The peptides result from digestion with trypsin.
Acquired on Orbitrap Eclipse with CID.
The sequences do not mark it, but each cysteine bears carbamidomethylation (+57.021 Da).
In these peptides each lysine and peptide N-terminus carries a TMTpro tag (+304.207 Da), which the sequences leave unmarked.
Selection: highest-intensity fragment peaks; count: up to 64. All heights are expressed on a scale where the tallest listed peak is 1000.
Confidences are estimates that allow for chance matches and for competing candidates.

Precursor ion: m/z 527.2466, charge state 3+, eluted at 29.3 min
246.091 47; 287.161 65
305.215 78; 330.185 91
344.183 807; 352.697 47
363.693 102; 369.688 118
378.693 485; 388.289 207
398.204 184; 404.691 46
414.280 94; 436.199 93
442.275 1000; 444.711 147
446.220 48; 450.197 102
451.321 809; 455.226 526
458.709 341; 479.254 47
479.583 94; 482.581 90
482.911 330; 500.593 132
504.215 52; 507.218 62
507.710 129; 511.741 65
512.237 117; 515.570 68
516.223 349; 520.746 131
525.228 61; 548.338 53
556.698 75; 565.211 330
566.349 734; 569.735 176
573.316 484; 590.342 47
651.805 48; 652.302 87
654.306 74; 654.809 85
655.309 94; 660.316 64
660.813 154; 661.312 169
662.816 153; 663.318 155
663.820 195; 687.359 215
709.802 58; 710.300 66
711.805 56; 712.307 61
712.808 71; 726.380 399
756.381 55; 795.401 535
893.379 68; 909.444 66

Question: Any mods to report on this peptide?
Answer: Yes. Modification list: phosphorylation on S4.

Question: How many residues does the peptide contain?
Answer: Residue count: 7.

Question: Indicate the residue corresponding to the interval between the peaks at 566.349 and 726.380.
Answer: That is a gap of 160.031, so it matches cysteine (C) with carbamidomethylation (residue mass 160.031).

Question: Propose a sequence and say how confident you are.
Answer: HMNS[Phospho]CDK
Confidence in the match: near certain, 99%
Could also be: none

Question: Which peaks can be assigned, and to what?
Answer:
246.091	internal-MN
287.161	b2++
305.215	cleaved tag
344.183	b3++
363.693	y3++
378.693	b4-H3PO4++
398.204	y4-H3PO4++
414.280	a1
442.275	b1
451.321	y1
455.226	y5-H3PO4++
458.709	b5-H3PO4++
504.215	y5++
516.223	b6-H3PO4++
520.746	y6-H3PO4++
548.338	y2-H2O
556.698	b6-NH3++
565.211	b6++
566.349	y2
569.735	y6++
573.316	b2
687.359	b3
726.380	y3
756.381	b4-H3PO4
795.401	y4-H3PO4
893.379	y4
909.444	y5-H3PO4

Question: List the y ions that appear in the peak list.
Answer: y1, y2, y3, y4, y5 and y6.